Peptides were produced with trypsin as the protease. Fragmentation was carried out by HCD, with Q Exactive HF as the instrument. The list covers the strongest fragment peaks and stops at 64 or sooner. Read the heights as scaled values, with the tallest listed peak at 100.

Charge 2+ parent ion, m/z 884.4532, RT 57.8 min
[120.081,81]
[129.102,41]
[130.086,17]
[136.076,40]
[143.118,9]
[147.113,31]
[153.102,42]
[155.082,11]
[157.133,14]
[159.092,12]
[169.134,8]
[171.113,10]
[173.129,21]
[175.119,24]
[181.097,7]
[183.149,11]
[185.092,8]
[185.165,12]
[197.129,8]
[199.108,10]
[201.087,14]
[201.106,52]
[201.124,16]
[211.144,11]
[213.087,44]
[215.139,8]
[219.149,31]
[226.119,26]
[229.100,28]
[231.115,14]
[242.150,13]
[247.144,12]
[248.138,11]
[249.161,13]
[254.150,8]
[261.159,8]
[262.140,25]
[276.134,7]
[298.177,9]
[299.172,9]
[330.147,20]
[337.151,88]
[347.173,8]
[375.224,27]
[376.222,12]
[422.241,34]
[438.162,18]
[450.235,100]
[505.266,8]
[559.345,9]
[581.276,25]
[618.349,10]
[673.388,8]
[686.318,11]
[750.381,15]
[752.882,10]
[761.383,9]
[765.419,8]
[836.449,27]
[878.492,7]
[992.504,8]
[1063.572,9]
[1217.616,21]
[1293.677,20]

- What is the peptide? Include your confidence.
  - FVPMTENIYNAIIDK, probability 99%

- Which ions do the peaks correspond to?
  y1 147.113
y2 262.140
y3 375.224
y5 559.345
y6 673.388
y7 836.449
y9 1063.572
y11 1293.677
y13 2+ 761.383
b2 247.144
y1-H2O 129.102
y1-NH3 130.086
a2 219.149
NAI internal 299.172
PMT internal 330.147
PMTENI internal 686.318
F immonium 120.081
Y immonium 136.076

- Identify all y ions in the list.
  y1, y2, y3, y5, y6, y7, y9, y11 and y13.